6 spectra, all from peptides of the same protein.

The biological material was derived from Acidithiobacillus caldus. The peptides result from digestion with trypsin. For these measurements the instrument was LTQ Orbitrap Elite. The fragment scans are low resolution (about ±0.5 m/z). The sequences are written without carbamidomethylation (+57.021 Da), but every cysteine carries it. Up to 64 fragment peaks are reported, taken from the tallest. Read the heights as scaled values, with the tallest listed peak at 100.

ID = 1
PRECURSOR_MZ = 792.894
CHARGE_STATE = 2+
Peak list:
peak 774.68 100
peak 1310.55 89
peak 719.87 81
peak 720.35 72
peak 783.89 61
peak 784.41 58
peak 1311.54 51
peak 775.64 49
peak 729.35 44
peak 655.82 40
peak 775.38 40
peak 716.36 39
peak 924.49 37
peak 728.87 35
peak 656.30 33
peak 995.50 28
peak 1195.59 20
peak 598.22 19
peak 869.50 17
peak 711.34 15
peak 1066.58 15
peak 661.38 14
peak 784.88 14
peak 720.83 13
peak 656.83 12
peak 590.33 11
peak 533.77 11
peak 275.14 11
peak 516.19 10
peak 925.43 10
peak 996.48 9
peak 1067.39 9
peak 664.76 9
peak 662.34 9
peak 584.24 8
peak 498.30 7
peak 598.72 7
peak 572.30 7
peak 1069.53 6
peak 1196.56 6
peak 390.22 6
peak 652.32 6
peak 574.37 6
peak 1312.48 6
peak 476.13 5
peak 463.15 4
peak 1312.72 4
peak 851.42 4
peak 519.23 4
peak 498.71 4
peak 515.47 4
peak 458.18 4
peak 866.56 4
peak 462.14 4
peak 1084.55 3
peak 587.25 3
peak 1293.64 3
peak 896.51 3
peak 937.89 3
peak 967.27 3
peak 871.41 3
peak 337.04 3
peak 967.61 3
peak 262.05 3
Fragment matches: 275.14 is y2 +KK | 390.22 is y3 +D | 519.23 is y4 +E | 590.33 is y5 +A | 661.38 is y6 +A | 869.50 is y8 +AH | 1069.53 is y10 +AE | 516.19 is b4 | 587.25 is b5 +A | 716.36 is b6 +E | 924.49 is b8 +AH | 995.50 is b9 +A | 1066.58 is b10 +A | 533.77 is b10^2 | 1195.59 is b11 +E | 598.22 is b11^2 | 1310.55 is b12 +D | 655.82 is b12^2 | 719.87 is b13^2 +K | 572.30 is y5-H2O | 851.42 is y8-H2O | 498.30 is b4-H2O | 1293.64 is b12-NH3 | 896.51 is a8 | 783.89 is prec-H2O^2 | 925.43 is b8 iso1 | 996.48 is b9 iso1 | 1067.39 is b10 iso1 | 1196.56 is b11 iso1 | 1311.54 is b12 iso1
Peptide call: MVREAEAHAAEDKK (very strong)

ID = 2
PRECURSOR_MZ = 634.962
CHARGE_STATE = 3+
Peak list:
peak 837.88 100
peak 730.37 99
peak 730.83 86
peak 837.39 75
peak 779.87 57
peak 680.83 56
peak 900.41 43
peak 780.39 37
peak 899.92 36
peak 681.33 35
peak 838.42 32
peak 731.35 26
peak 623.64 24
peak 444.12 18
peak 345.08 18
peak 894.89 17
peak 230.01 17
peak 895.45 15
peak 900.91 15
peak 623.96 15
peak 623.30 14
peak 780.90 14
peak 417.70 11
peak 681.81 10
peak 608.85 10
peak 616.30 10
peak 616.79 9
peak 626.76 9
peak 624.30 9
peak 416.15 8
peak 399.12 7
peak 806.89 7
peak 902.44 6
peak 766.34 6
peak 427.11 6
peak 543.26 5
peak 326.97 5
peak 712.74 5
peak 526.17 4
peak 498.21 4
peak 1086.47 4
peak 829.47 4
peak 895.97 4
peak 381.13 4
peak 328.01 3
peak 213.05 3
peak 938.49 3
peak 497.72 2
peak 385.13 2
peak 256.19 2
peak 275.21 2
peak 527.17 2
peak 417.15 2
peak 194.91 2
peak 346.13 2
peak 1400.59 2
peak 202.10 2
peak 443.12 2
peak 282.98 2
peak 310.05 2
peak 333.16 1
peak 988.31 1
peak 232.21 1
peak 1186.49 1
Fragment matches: 275.21 is y2 +KK | 616.30 is y10^2 | 680.83 is y11^2 +E | 730.37 is y12^2 +V | 779.87 is y13^2 +V | 837.88 is y14^2 +D | 894.89 is y15^2 +D | 230.01 is b2 +ND | 345.08 is b3 +D | 444.12 is b4 +V | 543.26 is b5 +V | 213.05 is b2-NH3 | 326.97 is b3-H2O | 427.11 is b4-NH3 | 526.17 is b5-NH3 | 416.15 is a4
Peptide call: NDDVVEAEFEEVHDKK (very strong)

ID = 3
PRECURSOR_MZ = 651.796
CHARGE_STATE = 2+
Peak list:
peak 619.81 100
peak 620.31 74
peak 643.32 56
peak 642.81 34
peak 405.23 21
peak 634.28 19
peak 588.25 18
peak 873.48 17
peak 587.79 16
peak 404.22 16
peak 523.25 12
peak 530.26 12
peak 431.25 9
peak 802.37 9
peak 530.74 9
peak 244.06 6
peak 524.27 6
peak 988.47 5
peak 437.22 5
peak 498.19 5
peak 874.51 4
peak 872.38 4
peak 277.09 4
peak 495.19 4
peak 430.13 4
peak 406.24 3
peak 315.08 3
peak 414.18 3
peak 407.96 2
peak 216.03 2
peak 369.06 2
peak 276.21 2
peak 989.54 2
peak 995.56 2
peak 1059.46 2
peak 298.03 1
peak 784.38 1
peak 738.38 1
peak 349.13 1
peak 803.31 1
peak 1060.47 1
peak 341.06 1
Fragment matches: 431.25 is y4 | 802.37 is y7 +SM[Oxidation]H | 873.48 is y8 +A | 437.22 is y8^2 | 988.47 is y9 +D | 495.19 is y9^2 | 530.26 is y10^2 +A | 244.06 is b2 +NE | 315.08 is b3 +A | 430.13 is b4 +D | 588.25 is b6 +AS | 872.38 is b8 +M[Oxidation]H | 414.18 is y4-NH3 | 784.38 is y7-H2O | 216.03 is a2 | 642.81 is prec-H2O^2 | 803.31 is y7 iso1 | 874.51 is y8 iso1 | 989.54 is y9 iso1
Peptide call: NEADASM[Oxidation]HGARK (strong)

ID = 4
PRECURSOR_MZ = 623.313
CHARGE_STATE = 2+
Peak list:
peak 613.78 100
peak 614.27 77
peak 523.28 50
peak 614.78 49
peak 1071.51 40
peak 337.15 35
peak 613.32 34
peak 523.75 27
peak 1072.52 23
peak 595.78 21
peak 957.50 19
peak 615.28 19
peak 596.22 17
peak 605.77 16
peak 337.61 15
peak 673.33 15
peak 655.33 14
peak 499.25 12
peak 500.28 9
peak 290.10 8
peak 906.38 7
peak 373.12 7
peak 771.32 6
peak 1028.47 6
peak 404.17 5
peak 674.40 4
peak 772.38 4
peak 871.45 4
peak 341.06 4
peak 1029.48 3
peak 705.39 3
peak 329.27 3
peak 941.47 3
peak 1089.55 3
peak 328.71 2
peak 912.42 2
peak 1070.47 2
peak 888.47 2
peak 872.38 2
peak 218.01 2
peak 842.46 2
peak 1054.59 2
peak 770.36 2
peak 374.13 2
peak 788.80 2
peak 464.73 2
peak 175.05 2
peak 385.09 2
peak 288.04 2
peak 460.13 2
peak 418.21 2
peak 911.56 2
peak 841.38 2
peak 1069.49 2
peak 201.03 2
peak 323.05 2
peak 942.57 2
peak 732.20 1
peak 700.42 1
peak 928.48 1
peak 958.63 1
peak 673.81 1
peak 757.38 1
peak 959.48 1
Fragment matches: 290.10 is y2 +DR | 404.17 is y3 +N | 673.33 is y5 +LR | 337.15 is y5^2 | 523.28 is y9^2 | 842.46 is b8 | 1071.51 is b10 +ND | 655.33 is y5-H2O | 770.36 is y6-H2O | 771.32 is y6-NH3 | 941.47 is y8-NH3 | 1028.47 is y9-NH3 | 1054.59 is b10-NH3 | 614.27 is prec-H2O^2 | 772.38 is y6-NH3 iso1 | 942.57 is y8-NH3 iso1 | 1029.48 is y9-NH3 iso1 | 1072.52 is b10 iso1
Peptide call: AESGIDLRNDR (very strong)

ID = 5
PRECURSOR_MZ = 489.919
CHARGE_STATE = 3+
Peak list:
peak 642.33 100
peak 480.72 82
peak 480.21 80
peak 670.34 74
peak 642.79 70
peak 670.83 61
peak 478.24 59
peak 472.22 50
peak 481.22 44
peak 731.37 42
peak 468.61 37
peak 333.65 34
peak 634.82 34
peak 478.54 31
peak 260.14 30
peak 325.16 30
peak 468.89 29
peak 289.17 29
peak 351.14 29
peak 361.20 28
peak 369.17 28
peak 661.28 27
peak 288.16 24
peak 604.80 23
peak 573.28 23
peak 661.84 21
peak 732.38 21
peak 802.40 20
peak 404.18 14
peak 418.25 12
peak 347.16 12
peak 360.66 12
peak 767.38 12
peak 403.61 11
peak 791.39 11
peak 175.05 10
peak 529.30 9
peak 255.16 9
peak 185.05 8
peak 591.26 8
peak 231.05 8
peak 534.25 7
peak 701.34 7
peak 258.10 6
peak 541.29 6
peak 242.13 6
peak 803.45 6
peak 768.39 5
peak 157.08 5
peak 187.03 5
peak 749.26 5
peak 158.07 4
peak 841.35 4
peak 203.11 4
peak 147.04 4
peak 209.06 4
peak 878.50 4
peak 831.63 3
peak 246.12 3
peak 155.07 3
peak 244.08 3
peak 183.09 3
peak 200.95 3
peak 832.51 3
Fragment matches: 147.04 is y1 +K | 347.16 is y3 +AE | 573.28 is y5 +PE | 731.37 is y7 +SA | 802.40 is y8 +A | 634.82 is y12^2 | 670.34 is y13^2 +A | 157.08 is b3^2 +KAL | 529.30 is b5 +SE | 333.65 is b6^2 +H | 369.17 is b7^2 +A | 258.10 is y2-H2O | 183.09 is b2-NH3 | 661.28 is b13^2 or y13-H2O^2 | 732.38 is y7 iso1 | 803.45 is y8 iso1
Peptide call: KALSEHASAPEAEK (very strong)

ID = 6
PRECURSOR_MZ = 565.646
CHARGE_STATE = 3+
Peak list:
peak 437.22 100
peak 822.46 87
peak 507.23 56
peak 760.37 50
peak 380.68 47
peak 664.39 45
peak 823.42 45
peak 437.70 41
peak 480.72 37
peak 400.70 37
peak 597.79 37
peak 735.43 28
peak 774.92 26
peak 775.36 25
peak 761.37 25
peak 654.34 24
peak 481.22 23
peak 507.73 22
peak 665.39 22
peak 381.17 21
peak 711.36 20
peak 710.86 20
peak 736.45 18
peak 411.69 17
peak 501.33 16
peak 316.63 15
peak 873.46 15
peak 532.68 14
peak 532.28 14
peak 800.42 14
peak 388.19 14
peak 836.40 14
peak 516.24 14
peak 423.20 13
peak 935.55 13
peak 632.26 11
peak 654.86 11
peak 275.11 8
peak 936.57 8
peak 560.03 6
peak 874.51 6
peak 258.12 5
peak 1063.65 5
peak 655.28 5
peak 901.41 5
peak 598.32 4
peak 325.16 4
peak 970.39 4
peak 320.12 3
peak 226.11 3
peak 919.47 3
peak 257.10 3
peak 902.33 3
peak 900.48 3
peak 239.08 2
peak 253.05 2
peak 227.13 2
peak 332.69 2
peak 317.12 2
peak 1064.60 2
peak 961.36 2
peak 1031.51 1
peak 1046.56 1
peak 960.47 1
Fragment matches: 275.11 is y2 +QK | 388.19 is y3 +L | 501.33 is y4 +I | 664.39 is y5 +Y | 735.43 is y6 +A | 822.46 is y7 +S | 411.69 is y7^2 | 935.55 is y8 +I | 1063.65 is y9 +Q | 532.68 is y9^2 | 320.12 is b2 +RY | 632.26 is b5 +SPQ | 316.63 is b5^2 | 760.37 is b6 +Q | 380.68 is b6^2 | 873.46 is b7 +I | 437.22 is b7^2 | 960.47 is b8 +S | 480.72 is b8^2 | 1031.51 is b9 +A | 516.24 is b9^2 | 597.79 is b10^2 +Y | 654.34 is b11^2 +I | 711.36 is b12^2 +L | 774.92 is b13^2 +Q | 257.10 is y2-H2O | 258.12 is y2-NH3 | 507.23 is b9-H2O^2 | 665.39 is y5 iso1 | 761.37 is b6 iso1 | 823.42 is y7 iso1 | 874.51 is b7 iso1 | 936.57 is y8 iso1 | 1064.60 is y9 iso1
Peptide call: RYSPQQISAYILQK (very strong)

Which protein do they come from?
Chaperone protein DnaK (dnaK, A0A1E7YMD0).

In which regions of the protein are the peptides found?
RYSPQQISAYILQK (109-122), AESGIDLRNDR (246-256), MVREAEAHAAEDKK (515-528), NEADASMHGARK (537-548), KALSEHASAPEAEK (548-561), NDDVVEAEFEEVHDKK (622-637).

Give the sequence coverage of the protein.
Residues covered: 80; residues in the protein: 637; coverage: 13%.